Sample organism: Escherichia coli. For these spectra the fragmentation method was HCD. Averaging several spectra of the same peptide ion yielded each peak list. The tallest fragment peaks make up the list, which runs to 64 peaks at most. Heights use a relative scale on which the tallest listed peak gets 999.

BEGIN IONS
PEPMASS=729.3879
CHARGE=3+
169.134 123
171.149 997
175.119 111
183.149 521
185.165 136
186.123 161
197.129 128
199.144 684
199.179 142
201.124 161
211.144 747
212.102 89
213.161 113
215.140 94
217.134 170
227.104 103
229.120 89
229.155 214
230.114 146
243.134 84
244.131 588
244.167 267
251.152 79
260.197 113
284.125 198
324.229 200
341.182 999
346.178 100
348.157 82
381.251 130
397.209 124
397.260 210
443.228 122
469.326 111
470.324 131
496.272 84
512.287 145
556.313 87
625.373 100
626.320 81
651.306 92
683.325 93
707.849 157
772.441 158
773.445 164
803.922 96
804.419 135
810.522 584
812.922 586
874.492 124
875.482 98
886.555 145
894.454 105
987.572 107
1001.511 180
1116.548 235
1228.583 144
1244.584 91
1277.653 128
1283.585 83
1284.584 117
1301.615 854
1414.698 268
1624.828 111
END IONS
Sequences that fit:
1) VVISYPLIGQDNDFLDHLK (almost certain, 99%)
Modified residues: none; Calculated mass: 2185.1419 Da; Cleavages seen: 13 of 18
Annotated peaks:
m/z 171.149: a2
m/z 183.149: int. PL-CO
m/z 185.165: int. VI-CO
m/z 199.144: b2
m/z 201.124: int. IS
m/z 211.144: int. PL
m/z 213.161: int. VI
m/z 229.120: int. LD
m/z 251.152: int. HL
m/z 260.197: y2
m/z 324.229: int. PLI
m/z 348.157: int. SYP
m/z 381.251: b4-H2O
m/z 397.260: y3
m/z 512.287: y4
m/z 625.373: y5
m/z 651.306: y11^2
m/z 707.849: y12^2
m/z 772.441: b7
m/z 803.922: y14-H2O^2
m/z 804.419: y14-NH3^2
m/z 812.922: y14^2
m/z 894.454: y15^2
m/z 1001.511: y8
m/z 1116.548: y9
m/z 1244.584: y10
m/z 1283.585: y11-H2O
m/z 1284.584: y11-NH3
m/z 1301.615: y11
m/z 1414.698: b13
m/z 1624.828: y14